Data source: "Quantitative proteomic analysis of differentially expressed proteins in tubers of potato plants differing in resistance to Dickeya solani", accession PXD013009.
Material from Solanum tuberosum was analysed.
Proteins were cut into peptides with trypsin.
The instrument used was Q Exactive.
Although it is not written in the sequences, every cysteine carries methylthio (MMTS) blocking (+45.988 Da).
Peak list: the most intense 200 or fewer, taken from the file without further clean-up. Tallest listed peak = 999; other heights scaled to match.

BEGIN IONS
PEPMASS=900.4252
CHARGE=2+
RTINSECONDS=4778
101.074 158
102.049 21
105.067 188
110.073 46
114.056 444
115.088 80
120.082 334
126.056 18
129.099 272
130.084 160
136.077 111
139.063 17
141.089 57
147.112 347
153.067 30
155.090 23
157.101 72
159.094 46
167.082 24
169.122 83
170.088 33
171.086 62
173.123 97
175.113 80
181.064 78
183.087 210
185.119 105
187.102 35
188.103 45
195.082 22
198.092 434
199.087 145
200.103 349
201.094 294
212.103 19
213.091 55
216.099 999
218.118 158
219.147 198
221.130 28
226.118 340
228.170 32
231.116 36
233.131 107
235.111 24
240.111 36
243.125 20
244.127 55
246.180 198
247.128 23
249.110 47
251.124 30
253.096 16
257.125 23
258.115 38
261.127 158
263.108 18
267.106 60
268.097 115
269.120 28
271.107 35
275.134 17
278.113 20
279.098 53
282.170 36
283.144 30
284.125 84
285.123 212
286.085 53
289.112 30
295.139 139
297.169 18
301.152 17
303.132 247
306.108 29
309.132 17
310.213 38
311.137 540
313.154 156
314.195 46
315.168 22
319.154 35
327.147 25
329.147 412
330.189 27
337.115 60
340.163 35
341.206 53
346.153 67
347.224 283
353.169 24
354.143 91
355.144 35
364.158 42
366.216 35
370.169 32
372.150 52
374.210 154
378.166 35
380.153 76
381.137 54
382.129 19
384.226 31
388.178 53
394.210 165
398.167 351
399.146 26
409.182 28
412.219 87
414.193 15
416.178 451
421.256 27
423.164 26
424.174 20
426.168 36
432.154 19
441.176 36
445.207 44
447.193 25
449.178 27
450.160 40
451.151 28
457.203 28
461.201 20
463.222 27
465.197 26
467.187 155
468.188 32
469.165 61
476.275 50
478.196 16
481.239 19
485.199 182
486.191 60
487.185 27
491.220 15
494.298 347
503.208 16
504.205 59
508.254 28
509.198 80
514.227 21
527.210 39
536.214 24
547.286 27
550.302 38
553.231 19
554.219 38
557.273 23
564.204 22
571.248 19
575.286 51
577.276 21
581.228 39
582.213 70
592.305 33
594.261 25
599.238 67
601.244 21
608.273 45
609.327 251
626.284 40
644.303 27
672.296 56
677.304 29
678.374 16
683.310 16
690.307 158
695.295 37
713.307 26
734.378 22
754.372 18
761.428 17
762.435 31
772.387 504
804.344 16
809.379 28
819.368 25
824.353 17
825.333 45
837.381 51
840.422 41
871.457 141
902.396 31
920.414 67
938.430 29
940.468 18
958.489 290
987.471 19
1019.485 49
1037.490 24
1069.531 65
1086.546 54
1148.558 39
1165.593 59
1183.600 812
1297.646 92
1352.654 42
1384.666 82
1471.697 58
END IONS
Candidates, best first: {"[Acetyl]-ASQSSNPQSVYDFTVK": "high, 99%"}
Calculated monoisotopic mass: 1798.8374 Da; Precursor error: -0.8 ppm; Backbone bonds with an ion: 14 of 15; Taxon: Solanum tuberosum
Peak assignments:
b1 114.06
imm F 120.08
y1-17 130.08
imm Y 136.08
y1 147.11
internal-SQ-28 188.10
internal-NP 212.10
internal-SQ 216.10
internal-PQ 226.12
y2-18 228.17
y2 246.18
internal-YD 279.10
internal-SSN 289.11
internal-PQS-18 295.14
a3 301.15
internal-SQS 303.13
b3-18 311.14
internal-PQS 313.15
internal-QSV 315.17
b3 329.15
internal-NPQ 340.16
y3 347.22
internal-VYD 378.17
b4-18 398.17
b4-17 399.15
internal-PQSV 412.22
b4 416.18
internal-YDF 426.17
internal-DFTV 463.22
internal-SVYD 465.20
b5-18 485.20
b5-17 486.19
y4 494.30
b5 503.21
internal-PQSVY 575.29
y10^2 592.31
b6-18 599.24
y5 609.33
internal-PQSVYD 690.31
y6-18 754.37
y6 772.39
b8-18 824.35
b8-17 825.33
y7 871.46
y8-18 940.47
y8 958.49
y9-17 1069.53
y9 1086.55
y10-18 1165.59
y10 1183.60
y11 1297.65
y12 1384.67
y13 1471.70